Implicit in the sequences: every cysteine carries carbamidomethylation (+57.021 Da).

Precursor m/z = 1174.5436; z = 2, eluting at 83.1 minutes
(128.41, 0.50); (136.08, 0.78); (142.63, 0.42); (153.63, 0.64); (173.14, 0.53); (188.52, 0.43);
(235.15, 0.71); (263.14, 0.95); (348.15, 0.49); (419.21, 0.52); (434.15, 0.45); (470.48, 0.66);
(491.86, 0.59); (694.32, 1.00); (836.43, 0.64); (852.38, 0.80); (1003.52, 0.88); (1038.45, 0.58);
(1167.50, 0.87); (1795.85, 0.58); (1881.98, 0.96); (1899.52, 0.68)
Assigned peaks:
- imm(Y), 136.08
- a(2)+, 235.15
- b(2)+, 263.14
- y(6)+, 694.32
- y(8)+, 852.38
- y(10)+, 1038.45
- y(11)+, 1167.50
- y(17)-NH3+, 1795.85
Proposed sequence: VYASDFTLNGIEADSASCDGKK [60%]

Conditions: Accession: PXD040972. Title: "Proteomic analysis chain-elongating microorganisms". Experimental condition: organism: Clostridium kluyveri-dominated enrichment culture; material: cell pellet; medium: mineral medium. Proteins were digested with trypsin. Instrument = Q Exactive; fragmentation = HCD.